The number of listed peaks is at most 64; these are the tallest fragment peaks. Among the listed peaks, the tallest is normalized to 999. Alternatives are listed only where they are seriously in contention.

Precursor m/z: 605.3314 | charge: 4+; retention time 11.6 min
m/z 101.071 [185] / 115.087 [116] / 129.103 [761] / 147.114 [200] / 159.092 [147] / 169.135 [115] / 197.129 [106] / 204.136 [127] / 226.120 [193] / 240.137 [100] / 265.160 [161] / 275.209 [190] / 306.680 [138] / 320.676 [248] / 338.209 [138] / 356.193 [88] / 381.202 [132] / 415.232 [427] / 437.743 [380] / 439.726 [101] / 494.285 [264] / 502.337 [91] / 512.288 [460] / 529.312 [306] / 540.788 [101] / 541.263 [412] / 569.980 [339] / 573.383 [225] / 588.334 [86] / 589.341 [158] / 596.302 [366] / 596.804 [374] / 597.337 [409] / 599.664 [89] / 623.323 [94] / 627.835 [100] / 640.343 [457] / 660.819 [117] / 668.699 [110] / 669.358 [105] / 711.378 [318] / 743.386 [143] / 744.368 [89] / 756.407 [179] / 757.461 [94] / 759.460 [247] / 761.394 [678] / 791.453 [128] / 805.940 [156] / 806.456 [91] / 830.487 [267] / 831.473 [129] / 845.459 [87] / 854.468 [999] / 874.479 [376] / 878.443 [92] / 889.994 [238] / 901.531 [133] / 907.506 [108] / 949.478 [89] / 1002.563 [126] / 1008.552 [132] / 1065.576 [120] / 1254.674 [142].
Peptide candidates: {"KQSAPQAPVEKHDTAAWANIKK": "near certain"}
Modifications: none
Elemental formula: C107H172N32O32
Theoretical neutral mass: 2417.2815 Da
Bond coverage: 14 of 21
Organism: Acididesulfobacillus acetoxydans
Measured neutral mass: 2417.296 Da
Residues whose order the peaks leave open: K1-A4, E10-K11, H12-T14, N19-I20
What each peak is:
imm. Q 101.071
y1-H2O+ 129.103
y1+ 147.114
imm. W 159.092
PV-CO internal 169.135
PV internal 197.129
PQ internal 226.120
b2-NH3+ 240.137
y2+ 275.209
b6++ 320.676
b7++ 356.193
b4+ 415.232
y4+ 502.337
b5+ 512.288
y15+++ 569.980
y5+ 573.383
b6-NH3+ 623.323
y11++ 627.835
b6+ 640.343
y18+++ 668.699
b7+ 711.378
y13++ 756.407
y6+ 759.460
y14++ 805.940
y7+ 830.487
y15-H2O++ 845.459
y15++ 854.468
y16++ 889.994
y8+ 901.531
b9+ 907.506
y11+ 1254.674

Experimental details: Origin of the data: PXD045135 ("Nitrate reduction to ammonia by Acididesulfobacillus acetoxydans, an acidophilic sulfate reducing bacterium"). The biological material was derived from Acididesulfobacillus acetoxydans. Sample details: strain: DSM 29876; material: cells; medium: anoxic basal medium with glycerol and yeast extract; time: mid-exponential phase; treatment: sulfate as electron acceptor (20 mM sulfate). Protease for the digest: trypsin. The fragmentation method was HCD, and the measurements were made on Orbitrap Exploris 480.